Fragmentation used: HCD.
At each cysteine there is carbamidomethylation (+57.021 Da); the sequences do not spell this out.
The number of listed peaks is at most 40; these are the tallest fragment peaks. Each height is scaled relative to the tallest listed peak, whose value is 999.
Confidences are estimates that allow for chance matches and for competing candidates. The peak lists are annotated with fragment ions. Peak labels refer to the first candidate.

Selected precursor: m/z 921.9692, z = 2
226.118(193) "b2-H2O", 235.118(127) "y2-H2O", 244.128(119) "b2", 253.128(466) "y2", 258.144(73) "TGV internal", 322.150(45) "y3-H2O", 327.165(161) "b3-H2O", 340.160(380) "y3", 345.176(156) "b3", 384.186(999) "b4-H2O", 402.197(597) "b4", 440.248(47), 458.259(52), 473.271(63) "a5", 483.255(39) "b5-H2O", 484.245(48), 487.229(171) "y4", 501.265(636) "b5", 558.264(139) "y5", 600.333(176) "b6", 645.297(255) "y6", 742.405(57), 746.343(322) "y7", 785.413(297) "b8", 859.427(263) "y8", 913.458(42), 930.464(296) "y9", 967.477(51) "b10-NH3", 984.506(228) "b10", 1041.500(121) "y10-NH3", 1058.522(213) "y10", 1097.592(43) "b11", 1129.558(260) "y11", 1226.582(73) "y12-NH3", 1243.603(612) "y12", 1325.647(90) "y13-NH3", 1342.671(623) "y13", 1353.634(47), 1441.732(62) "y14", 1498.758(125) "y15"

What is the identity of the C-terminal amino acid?
H, histidine.

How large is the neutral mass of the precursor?
That works out to 1841.924 Da: (m/z − 1.00728) × 2.

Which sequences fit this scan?
[Carbamyl]-SLTGVVNAQALTSAFSPH
ID confidence: 99%

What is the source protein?
D-3-phosphoglycerate dehydrogenase (PHGDH, O43175), residues 311 to 328.

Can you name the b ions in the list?
b2, b3, b4, b5, b6, b8, b10 and b11.